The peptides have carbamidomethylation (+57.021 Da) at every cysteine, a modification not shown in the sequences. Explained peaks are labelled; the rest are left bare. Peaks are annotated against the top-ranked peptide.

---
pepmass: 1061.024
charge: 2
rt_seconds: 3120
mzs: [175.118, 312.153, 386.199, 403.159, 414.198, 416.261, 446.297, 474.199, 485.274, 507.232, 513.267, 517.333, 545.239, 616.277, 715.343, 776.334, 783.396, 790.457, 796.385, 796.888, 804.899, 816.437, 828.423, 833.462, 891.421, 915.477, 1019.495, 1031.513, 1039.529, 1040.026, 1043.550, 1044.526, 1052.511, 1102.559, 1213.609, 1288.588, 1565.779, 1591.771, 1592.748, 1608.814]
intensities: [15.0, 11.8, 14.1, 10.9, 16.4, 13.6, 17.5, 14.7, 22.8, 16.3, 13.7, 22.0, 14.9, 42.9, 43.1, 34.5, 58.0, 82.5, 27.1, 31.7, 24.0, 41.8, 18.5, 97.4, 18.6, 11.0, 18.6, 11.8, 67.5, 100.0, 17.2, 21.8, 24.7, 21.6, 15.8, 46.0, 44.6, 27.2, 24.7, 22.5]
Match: unknown
Precursor neutral mass: 2120.033 Da

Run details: The sample was prepared from Homo sapiens. Protein digestion was performed with trypsin. Acquisition was done on Orbitrap Fusion Lumos.